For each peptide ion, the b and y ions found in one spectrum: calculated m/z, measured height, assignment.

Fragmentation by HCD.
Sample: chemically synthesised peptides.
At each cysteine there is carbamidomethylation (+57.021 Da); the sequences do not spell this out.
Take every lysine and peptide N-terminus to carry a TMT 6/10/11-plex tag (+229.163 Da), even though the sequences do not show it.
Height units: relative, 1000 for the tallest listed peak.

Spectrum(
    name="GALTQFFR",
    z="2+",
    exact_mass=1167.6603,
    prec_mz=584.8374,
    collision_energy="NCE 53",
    msms=[
    (358.229, 1000, "b_2"),
    (175.119, 660, "y_1"),
    (471.313, 560, "b_3"),
    (287.192, 400, "b_1"),
    (572.361, 220, "b_4"),
    (322.187, 90, "y_2"),
    (700.419, 80, "b_5"),
    (469.256, 40, "y_3"),
    (597.314, 20, "y_4"),
    (698.362, 20, "y_5")
]
)

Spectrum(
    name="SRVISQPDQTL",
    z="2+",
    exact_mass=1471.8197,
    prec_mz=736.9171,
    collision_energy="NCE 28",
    msms=[
    (556.817, 1000, "b_8²⁺"),
    (671.370, 550, "b_10²⁺"),
    (620.846, 490, "b_9²⁺"),
    (573.288, 200, "y_5"),
    (900.546, 170, "b_6"),
    (450.777, 90, "b_6²⁺"),
    (233.150, 70, "y_2"),
    (685.456, 60, "b_4"),
    (1112.626, 50, "b_8"),
    (499.303, 40, "b_7²⁺"),
    (1240.685, 40, "b_9"),
    (361.208, 30, "y_3"),
    (772.488, 30, "b_5"),
    (132.102, 20, "y_1"),
    (473.303, 20, "b_2"),
    (572.372, 10, "b_3"),
    (701.346, 10, "y_6"),
    (788.378, 10, "y_7")
]
)

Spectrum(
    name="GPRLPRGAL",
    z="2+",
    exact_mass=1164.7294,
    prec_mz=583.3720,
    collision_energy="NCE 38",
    msms=[
    (453.795, 1000, "b_6²⁺"),
    (517.825, 470, "b_8²⁺"),
    (513.314, 340, "y_5"),
    (482.306, 240, "b_7²⁺"),
    (540.346, 240, "b_3"),
    (626.398, 240, "y_6"),
    (287.192, 220, "b_1"),
    (440.280, 180, "y_8²⁺"),
    (132.102, 140, "y_1"),
    (203.139, 70, "y_2"),
    (327.218, 60, "b_4²⁺"),
    (653.430, 60, "b_4"),
    (750.482, 60, "b_5"),
    (416.262, 40, "y_4"),
    (260.160, 30, "y_3"),
    (375.745, 20, "b_5²⁺"),
    (384.244, 20, "b_2"),
    (963.605, 20, "b_7")
]
)

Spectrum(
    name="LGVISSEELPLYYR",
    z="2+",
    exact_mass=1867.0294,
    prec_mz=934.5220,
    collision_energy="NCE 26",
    msms=[
    (343.254, 1000, "b_1"),
    (499.344, 1000, "b_3"),
    (612.428, 750, "b_4"),
    (175.119, 500, "y_1"),
    (711.382, 500, "y_5"),
    (824.466, 500, "y_6"),
    (1044.578, 500, "b_8"),
    (1157.661, 500, "b_9"),
    (1256.616, 500, "y_10"),
    (1369.700, 500, "y_11"),
    (400.276, 250, "b_2"),
    (699.460, 250, "b_5"),
    (915.535, 250, "b_7"),
    (1525.790, 250, "y_13")
]
)

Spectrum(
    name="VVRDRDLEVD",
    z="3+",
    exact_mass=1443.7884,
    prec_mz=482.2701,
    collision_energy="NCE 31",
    msms=[
    (485.785, 1000, "b_6²⁺"),
    (606.849, 526, "b_8²⁺"),
    (134.045, 369, "y_1"),
    (233.113, 316, "y_2"),
    (350.221, 316, "b_4²⁺"),
    (428.272, 158, "b_5²⁺"),
    (656.383, 158, "b_9²⁺"),
    (746.368, 132, "y_6"),
    (475.240, 105, "y_4"),
    (292.708, 79, "b_3²⁺"),
    (542.327, 53, "b_7²⁺")
]
)